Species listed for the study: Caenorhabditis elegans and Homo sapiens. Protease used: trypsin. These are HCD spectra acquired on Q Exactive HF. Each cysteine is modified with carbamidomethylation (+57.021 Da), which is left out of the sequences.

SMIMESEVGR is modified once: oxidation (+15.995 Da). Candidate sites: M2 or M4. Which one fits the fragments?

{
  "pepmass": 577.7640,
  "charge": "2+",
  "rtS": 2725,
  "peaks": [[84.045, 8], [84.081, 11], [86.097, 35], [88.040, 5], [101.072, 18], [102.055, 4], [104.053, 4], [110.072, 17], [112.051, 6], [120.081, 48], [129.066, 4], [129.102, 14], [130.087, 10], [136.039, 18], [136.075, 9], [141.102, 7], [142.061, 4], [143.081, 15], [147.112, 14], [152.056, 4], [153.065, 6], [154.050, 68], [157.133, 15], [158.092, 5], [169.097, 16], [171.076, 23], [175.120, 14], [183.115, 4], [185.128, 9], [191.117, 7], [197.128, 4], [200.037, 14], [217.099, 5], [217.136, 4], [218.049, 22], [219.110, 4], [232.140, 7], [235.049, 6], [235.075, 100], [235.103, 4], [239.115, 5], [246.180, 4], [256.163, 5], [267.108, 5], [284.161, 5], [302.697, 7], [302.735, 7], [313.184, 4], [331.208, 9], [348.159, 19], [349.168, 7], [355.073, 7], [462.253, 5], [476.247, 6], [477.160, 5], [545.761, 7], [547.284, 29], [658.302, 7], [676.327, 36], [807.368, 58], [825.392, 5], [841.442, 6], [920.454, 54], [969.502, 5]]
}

M2 is the modified position, so the peptide reads SM(ox)IMESEVGR. b2+ at 235.075, y7+ at 807.368 and y8+ at 920.454 will fit M2 but will not fit M4.

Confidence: 99%
Explained peaks:
175.12	y1+
232.14	y2+
331.21	y3+
547.28	y5+
676.33	y6+
807.37	y7+
920.45	y8+
235.08	b2+
348.16	b3+
158.09	y1-NH3+
171.08	b2-CH4SO+
284.16	b3-CH4SO+
545.76	precursor-CH4SO++
84.05	imm(E-H2O)
86.10	imm(L/I)
102.06	imm(E)
104.05	imm(M)